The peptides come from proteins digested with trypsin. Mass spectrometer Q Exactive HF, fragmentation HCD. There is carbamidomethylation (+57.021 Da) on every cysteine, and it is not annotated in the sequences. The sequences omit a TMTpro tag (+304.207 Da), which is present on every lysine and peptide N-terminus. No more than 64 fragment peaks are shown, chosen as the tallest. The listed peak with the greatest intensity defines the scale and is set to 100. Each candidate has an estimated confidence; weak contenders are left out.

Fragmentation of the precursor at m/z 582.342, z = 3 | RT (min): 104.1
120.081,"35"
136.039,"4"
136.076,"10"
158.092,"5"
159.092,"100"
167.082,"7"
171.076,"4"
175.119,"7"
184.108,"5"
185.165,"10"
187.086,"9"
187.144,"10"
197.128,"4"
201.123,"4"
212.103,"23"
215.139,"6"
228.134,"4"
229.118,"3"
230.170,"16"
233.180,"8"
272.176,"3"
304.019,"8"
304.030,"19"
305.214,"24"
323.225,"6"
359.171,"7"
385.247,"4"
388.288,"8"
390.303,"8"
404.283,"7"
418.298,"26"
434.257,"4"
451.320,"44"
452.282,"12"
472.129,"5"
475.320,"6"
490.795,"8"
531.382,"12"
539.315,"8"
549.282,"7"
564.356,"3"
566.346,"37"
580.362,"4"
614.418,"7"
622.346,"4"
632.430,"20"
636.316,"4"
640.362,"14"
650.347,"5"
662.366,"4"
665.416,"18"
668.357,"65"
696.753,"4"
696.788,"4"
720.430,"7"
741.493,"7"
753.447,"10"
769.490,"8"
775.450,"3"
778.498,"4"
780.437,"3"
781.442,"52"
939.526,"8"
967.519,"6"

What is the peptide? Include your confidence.
FSELWLVDK
How sure: 99%

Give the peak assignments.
{"120.081": "imm F", "159.092": "imm W", "305.214": "cleaved tag", "451.320": "y1+", "452.282": "b1+", "539.315": "b2+", "566.346": "y2+", "640.362": "a3+", "650.347": "b3-H2O+", "665.416": "y3+", "668.357": "b3+", "753.447": "a4+", "778.498": "y4+", "781.442": "b4+", "939.526": "a5+", "967.519": "b5+"}

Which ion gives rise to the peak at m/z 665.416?
That peak, m/z 665.416, is y3+: the last 3 residues (VDK), charge 1+.

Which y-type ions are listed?
y1, y2, y3 and y4.

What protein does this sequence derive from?
RNA helicase (Rig1, A0A8I6GKW7), residues 182 to 190 (other genes whose proteins hold it: 1).